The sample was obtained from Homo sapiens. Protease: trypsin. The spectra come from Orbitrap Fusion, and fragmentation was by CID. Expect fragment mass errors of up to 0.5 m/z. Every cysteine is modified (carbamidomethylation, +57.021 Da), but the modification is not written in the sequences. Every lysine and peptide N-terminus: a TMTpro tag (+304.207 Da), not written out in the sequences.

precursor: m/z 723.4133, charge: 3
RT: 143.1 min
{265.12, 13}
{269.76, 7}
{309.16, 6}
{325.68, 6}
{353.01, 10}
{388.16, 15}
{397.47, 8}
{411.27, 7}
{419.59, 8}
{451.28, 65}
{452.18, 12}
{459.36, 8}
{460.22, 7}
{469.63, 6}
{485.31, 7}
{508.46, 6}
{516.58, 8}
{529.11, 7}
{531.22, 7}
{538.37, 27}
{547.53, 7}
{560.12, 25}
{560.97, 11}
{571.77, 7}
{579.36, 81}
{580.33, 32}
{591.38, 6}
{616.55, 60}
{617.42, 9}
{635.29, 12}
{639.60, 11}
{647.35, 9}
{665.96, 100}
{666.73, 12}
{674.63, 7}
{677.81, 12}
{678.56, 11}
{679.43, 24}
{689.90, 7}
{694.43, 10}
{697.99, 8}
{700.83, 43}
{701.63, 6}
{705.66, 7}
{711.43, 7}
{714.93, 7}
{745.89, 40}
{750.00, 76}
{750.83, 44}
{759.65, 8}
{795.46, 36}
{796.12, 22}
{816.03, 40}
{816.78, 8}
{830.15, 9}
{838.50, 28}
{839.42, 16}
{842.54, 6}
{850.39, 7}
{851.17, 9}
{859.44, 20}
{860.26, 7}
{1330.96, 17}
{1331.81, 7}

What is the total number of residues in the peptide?
13 residues long.

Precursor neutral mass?
Applying (m/z − 1.00728) × 3 yields 2167.218 Da.

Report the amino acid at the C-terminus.
It is lysine (K).

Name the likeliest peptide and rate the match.
  IAELEEELVCVQK [very strong, 99%]

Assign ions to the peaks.
| m/z | ion |
|---|---|
| 451.28 | y1 |
| 452.18 | y1 13C |
| 560.12 | b7^2 |
| 579.36 | y2 |
| 580.33 | y2 13C |
| 616.55 | b8^2 |
| 665.96 | b9^2 |
| 678.56 | y3 |
| 745.89 | b10^2 |
| 795.46 | b11^2 |
| 838.50 | y4 |
| 839.42 | y4 13C |
| 842.54 | b5-H2O |
| 850.39 | b12-H2O^2 |
| 859.44 | b12^2 |
| 1330.96 | b9 |
| 1331.81 | b9 13C |

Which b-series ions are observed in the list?
b7, b8, b9, b10, b11 and b12.